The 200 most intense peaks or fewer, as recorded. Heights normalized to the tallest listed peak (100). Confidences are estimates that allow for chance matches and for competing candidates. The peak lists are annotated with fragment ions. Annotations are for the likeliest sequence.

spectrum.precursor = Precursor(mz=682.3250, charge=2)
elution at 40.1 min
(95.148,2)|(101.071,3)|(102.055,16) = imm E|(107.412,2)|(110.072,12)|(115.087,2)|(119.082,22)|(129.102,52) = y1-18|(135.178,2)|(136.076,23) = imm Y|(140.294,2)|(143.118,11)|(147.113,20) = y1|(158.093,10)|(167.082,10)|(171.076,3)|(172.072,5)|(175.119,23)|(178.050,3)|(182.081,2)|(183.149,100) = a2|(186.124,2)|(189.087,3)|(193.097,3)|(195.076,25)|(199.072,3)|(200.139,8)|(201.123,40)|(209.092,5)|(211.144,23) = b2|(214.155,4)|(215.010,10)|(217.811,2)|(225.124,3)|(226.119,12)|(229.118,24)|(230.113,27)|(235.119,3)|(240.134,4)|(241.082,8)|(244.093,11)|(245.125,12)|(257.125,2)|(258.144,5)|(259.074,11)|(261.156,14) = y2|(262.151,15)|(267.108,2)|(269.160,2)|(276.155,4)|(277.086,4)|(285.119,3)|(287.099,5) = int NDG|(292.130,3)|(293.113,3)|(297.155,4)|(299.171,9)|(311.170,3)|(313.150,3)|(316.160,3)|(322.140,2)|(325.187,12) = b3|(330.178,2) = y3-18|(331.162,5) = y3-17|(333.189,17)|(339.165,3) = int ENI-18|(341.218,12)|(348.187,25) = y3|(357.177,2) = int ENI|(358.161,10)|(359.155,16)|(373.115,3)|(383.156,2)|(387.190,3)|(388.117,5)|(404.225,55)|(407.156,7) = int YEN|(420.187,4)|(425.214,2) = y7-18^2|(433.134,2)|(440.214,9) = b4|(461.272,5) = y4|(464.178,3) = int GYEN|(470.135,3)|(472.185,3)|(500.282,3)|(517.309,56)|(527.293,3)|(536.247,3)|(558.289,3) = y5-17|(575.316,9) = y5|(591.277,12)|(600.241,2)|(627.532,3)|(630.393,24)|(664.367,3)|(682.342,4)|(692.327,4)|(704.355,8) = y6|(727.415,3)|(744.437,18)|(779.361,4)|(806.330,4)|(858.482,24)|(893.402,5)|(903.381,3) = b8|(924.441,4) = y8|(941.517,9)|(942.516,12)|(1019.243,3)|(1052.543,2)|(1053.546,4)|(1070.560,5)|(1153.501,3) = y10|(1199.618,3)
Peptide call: PLNDGYENISNK
Est. probability: 0.99
Close rivals: -
Mods: none | Elemental formula: C58H90N16O22 | Theoretical neutral mass: 1362.6416 Da | Precursor mass error: -4.5 ppm | Matched intensity: 32% | Backbone bonds with an ion: 9 of 11 | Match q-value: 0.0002

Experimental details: The analysed material came from Saccharomyces cerevisiae. Sample details: medium: YPD. The peptides come from proteins digested with trypsin. Mass spectrometer: Q Exactive HF.